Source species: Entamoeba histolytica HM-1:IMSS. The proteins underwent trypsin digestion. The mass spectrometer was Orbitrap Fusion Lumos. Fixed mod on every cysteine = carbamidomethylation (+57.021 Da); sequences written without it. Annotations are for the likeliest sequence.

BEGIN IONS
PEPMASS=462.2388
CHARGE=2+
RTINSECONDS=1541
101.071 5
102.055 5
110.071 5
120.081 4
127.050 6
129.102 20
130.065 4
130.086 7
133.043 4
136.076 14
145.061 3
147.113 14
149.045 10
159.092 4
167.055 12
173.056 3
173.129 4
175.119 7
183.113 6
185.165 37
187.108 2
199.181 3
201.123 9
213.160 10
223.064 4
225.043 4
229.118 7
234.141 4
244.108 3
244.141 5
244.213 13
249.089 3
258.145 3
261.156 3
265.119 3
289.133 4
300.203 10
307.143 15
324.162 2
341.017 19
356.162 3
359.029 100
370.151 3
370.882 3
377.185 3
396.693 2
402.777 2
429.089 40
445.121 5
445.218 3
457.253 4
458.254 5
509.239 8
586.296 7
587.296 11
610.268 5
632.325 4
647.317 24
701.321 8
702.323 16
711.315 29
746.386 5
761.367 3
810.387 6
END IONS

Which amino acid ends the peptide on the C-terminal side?
The residue is lysine (K).

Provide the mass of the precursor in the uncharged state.
922.463 Da; that is (m/z − 1.00728) times 2.

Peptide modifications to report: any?
Reportable modification: yes; oxidation on M4.

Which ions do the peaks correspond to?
{"y1-H2O": 129.102, "y1-NH3": 130.086, "imm C(cam)": 133.043, "y1": 147.113, "a2": 185.165, "b2": 213.160, "y2-H2O": 289.133, "y2": 307.143, "y6-CH4SO++": 324.162, "y6++": 356.162, "y7-H2O++": 396.693, "y5": 610.268, "y6-CH4SO": 647.317, "y6": 711.315, "y7-CH4SO": 746.386, "y7": 810.387}

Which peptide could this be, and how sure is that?
IVTM[Oxidation]GVCK (prob. 99%)

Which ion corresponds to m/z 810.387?
The peak at m/z 810.387 is assigned to y7, which represents the last 7 residues (VTMGVCK), charge 1+.

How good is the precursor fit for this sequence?
Using the theoretical m/z of 462.2381, one obtains an error of +1.6 ppm.